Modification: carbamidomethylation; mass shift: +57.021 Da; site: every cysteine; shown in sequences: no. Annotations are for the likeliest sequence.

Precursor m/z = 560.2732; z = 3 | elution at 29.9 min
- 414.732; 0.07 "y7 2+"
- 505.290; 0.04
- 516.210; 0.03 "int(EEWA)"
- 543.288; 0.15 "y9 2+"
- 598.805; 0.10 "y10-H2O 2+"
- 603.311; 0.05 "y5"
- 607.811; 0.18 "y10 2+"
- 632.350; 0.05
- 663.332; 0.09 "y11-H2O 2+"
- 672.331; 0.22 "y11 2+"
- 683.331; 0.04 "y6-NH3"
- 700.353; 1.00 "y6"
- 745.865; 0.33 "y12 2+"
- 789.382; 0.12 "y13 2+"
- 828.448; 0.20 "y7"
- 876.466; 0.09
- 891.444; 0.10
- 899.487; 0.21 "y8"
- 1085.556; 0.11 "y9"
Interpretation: TSFEEWAKPGHFSR 99%
Modified residues: none
Chemical formula: C77H107N21O22
Calculated monoisotopic mass: 1677.7900 Da
Precursor mass error: +4.7 ppm
Intensity explained: 91%
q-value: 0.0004
Protein match: Photosystem I P700 chlorophyll a apoprotein A1 (psaA, P56766)
Protein positions: 21-34
Observed mass: 1677.798 Da

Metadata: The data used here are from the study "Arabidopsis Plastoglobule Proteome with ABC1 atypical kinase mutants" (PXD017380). Sample origin: Arabidopsis thaliana. The sample: strain: Col-0; time: 2.5 weeks growth; medium: soil, 16 hour photoperiod. Proteins were proteolysed with trypsin. Note that the instrument was Q Exactive.